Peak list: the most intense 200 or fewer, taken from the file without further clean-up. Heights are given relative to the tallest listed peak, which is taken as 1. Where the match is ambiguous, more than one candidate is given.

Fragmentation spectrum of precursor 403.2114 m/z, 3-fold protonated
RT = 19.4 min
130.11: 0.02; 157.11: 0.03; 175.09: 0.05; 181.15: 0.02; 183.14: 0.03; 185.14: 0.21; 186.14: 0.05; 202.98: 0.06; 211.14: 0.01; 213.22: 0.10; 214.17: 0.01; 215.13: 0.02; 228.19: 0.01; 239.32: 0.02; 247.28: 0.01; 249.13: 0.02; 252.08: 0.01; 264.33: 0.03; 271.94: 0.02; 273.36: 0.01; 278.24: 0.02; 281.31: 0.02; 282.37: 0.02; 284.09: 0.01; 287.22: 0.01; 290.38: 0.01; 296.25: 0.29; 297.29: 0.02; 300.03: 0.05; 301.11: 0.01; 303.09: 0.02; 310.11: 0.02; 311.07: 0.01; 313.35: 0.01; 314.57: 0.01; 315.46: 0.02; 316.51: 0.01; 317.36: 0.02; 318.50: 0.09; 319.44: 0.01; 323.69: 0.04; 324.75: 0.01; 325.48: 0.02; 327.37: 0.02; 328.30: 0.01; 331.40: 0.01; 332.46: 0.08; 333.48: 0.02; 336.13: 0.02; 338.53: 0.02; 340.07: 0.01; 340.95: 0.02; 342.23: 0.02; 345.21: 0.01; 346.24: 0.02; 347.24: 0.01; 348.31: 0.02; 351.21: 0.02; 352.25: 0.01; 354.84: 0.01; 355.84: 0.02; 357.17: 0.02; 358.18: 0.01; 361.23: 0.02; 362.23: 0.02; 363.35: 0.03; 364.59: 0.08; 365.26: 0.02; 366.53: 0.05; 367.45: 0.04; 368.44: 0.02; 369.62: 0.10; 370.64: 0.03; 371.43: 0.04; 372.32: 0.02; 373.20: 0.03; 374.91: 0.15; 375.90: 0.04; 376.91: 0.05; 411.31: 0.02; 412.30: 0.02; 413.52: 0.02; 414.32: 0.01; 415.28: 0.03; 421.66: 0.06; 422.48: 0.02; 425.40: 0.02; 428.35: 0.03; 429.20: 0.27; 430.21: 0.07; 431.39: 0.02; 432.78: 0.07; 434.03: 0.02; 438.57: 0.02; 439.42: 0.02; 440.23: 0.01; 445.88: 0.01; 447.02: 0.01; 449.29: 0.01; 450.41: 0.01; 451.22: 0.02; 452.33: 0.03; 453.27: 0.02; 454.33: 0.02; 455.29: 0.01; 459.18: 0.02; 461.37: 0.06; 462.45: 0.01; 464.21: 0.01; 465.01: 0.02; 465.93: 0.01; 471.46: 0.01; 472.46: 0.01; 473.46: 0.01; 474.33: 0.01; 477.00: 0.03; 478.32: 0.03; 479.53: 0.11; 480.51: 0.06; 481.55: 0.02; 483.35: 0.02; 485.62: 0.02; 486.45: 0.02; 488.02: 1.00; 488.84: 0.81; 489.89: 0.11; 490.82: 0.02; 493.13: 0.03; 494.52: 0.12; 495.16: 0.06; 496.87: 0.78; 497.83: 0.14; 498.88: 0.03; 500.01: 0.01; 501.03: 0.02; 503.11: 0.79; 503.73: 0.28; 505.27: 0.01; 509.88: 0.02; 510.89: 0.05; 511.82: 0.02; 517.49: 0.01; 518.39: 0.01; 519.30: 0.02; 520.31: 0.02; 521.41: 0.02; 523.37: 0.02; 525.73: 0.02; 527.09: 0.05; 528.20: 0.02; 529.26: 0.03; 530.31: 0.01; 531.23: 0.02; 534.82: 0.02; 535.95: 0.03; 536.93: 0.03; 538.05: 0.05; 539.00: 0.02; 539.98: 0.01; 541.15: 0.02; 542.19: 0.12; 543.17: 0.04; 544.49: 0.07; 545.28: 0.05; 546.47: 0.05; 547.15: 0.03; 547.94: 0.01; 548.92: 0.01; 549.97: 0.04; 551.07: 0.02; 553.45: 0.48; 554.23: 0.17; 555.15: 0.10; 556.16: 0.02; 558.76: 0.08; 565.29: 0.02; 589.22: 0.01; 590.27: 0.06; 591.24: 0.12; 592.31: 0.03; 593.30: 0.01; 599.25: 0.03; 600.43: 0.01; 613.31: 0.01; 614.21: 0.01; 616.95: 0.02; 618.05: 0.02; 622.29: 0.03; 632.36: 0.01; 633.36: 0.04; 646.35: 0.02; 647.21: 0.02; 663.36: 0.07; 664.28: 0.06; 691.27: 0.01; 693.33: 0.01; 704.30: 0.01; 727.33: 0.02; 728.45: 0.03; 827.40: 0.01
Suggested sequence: TTYNHPLAER(+6) [almost certain]
Calculated mass: 1206.6089 Da
Precursor error: +2.9 ppm
Intensity explained: 21%
Bonds covered: 5 of 9
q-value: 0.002
Organism: Homo sapiens
Precursor neutral mass: 1206.612 Da
Residues whose order the peaks leave open: Y3-N4, P6-E9
Assigned peaks: 181.15 = y1, 591.24 = y5, 296.25 = y5²⁺, 728.45 = y6, 503.11 = y8²⁺, 553.45 = y9²⁺, 369.62 = y9³⁺, 185.14 = b2-H2O, 494.52 = y4 or y8-H2O²⁺, 592.31 = y5 M+1

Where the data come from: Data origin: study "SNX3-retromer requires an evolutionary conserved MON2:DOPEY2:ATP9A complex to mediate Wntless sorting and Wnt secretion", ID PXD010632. Derived from Homo sapiens. Sample conditions: strain: RPE-1; material: cell lysate; extract: GFP nanotrap immunoprecipitation; silac channels: GFP (light), GFP-SNX3 (medium), GFP-SNX12 (heavy). The sample was digested using trypsin. Data were collected with CID fragmentation on LTQ Orbitrap Velos. MS2 resolution: low (0.5 m/z tolerance).